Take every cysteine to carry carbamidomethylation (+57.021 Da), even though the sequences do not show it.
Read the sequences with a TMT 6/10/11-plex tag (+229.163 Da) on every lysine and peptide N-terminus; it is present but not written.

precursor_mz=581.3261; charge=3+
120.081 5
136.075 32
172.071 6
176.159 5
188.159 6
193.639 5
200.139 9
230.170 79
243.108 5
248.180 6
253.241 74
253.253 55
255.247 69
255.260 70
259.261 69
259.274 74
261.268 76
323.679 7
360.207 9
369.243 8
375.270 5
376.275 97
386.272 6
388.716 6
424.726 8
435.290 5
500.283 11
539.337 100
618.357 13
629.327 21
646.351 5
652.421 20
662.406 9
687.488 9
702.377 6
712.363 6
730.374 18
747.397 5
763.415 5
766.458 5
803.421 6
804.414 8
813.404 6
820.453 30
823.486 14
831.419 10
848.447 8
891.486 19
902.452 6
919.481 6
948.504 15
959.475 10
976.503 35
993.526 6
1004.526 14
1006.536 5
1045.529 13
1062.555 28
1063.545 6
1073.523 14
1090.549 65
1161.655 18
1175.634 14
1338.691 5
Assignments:
| m/z | ion |
|---|---|
| 136.075 | Imm-Y |
| 193.639 | b1++ |
| 230.170 | intact tag |
| 243.108 | internal AGN |
| 323.679 | b3++ |
| 376.275 | y1 |
| 386.272 | b1 |
| 424.726 | b5++ |
| 500.283 | b2-NH3 |
| 539.337 | y2 |
| 618.357 | a3 |
| 629.327 | b3-NH3 |
| 646.351 | b3 |
| 652.421 | y3 |
| 730.374 | b4-NH3 |
| 747.397 | b4 |
| 766.458 | y4 |
| 820.453 | a5 |
| 823.486 | y5 |
| 831.419 | b5-NH3 |
| 848.447 | b5 |
| 891.486 | a6 |
| 902.452 | b6-NH3 |
| 919.481 | b6 |
| 948.504 | a7 |
| 959.475 | b7-NH3 |
| 976.503 | b7 |
| 1062.555 | a8 |
| 1073.523 | b8-NH3 |
| 1090.549 | b8 |
| 1338.691 | y10-H2O |
Proposed peptide: RMETTAGNLYK [very strong]
Modified residues: only the fixed ones
Monoisotopic mass: 1740.9598 Da
Precursor mass error: -1.9 ppm
Matched intensity: 51%
Bond coverage: 9 of 10
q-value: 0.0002
Measured neutral mass: 1740.956 Da

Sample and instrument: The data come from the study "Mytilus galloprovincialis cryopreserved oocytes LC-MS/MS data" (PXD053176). The origin of the sample is Mytilus galloprovincialis. The sample: material: oocytes; multiplexed conditions: seawater control, DMSO 1.5 M, ethylene glycol 1.5 M, each cryoprotectant with flash freezing or monitored slow freezing; fraction: 5. Protease: trypsin. The measurements were made on LTQ Orbitrap Elite.